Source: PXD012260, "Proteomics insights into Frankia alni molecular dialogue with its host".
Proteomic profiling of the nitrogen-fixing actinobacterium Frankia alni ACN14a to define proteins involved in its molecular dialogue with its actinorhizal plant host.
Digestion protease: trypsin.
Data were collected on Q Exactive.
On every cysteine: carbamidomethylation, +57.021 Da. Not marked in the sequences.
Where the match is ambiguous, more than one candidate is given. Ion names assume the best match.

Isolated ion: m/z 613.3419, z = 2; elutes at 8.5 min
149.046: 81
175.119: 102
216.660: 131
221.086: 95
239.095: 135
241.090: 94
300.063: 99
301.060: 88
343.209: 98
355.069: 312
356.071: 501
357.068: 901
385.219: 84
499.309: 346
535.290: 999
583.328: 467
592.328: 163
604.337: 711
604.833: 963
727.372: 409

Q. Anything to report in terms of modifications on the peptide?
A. No, there is none to report.

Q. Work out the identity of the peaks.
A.
  175.12 y1+
  343.21 y3+
  385.22 b3+
  499.31 y4+
  535.29 y10++
  604.34 p-H2O++
  604.83 p-NH3++
  727.37 b7+

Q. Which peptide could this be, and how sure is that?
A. RVEGAVDRPAR, confident

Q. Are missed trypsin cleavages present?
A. 1, C-terminal to R1.

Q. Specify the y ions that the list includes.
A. y1, y3, y4 and y10.

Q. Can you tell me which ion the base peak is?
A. The peak at m/z 535.290 belongs to y10++, i.e. the last 10 residues (VEGAVDRPAR), charge 2+.